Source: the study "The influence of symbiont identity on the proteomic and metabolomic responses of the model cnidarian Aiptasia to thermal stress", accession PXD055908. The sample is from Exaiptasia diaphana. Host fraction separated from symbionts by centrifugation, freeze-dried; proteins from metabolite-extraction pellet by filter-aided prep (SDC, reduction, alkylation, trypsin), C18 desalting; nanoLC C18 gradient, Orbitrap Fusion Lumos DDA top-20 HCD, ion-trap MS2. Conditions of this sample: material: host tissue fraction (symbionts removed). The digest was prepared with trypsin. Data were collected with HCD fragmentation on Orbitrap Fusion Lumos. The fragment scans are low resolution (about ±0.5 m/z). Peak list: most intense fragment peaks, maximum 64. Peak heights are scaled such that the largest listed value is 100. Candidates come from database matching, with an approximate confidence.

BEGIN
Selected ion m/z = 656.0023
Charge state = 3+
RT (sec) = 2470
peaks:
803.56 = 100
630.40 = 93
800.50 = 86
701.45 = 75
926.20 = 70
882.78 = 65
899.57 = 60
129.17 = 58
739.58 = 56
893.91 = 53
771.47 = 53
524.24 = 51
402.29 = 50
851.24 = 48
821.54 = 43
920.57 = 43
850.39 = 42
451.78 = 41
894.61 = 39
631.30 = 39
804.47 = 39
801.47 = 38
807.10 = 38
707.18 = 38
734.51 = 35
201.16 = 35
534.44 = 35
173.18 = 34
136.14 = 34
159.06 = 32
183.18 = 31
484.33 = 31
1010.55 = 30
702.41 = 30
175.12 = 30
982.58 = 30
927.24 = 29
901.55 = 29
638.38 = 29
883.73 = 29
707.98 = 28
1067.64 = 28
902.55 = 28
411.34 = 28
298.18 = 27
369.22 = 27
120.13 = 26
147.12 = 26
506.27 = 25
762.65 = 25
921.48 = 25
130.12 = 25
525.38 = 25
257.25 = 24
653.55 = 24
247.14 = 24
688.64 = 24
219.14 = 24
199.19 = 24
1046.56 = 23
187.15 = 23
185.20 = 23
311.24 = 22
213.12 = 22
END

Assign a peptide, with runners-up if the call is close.
HIEGSPISVM[Oxidation]VVAPEAADK
Conf.: 99%

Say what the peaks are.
[(129.17, "y1-H2O"), (147.12, "y1"), (219.14, "b4^2+"), (311.24, "b6^2+"), (411.34, "b8^2+"), (506.27, "b5-H2O"), (524.24, "b5 or y10^2+"), (534.44, "b10^2+"), (630.40, "y6"), (631.30, "y6 iso1"), (701.45, "y7"), (702.41, "y7 iso1"), (734.51, "b7"), (800.50, "y8"), (801.47, "y8 iso1"), (821.54, "b8"), (899.57, "y9"), (901.55, "b18-H2O^2+"), (920.57, "b9"), (921.48, "b9 iso1"), (1046.56, "y10"), (1067.64, "b10")]

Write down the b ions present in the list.
b4, b6, b7, b8, b9 and b10.

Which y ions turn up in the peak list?
y1, y6, y7, y8, y9 and y10.

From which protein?
Calponin-homology (CH) domain-containing protein (A0A913WYH0), residues 2538 to 2556.